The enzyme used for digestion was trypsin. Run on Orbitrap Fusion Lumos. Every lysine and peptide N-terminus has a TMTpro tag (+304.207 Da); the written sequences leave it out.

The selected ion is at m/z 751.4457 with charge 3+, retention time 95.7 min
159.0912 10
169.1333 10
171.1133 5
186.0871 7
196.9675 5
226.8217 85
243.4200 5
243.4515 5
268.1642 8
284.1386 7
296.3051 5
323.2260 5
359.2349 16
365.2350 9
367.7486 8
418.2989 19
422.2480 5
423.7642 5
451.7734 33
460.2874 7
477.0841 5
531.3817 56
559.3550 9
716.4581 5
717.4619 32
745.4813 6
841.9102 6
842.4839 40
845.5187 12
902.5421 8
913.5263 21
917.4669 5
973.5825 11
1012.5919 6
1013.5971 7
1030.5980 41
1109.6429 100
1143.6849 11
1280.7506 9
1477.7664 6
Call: LLWQGAGLPVAPWVALTR - 0.99
Modified residues: only the fixed ones
Molecular formula: C102[13C]7H171N25[15N]2O24
Calculated monoisotopic mass: 2251.3166 Da
Precursor mass error: -0.6 ppm
Order not fixed by the main ion series: P12-W13, A15-R18
Annotation: 460.2874 -> y4, 559.3550 -> y5, 842.4839 -> y7, 913.5263 -> y8, 1012.5919 -> y9, 1109.6429 -> y10, 418.2989 -> b1, 531.3817 -> b2, 717.4619 -> b3, 845.5187 -> b4, 902.5421 -> b5, 973.5825 -> b6, 1030.5980 -> b7, 1143.6849 -> b8, 171.1133 -> GL internal, 186.0871 -> QG internal, 268.1642 -> GLP internal, 284.1386 -> PW internal, 159.0912 -> immonium W, 1013.5971 -> y9 isotope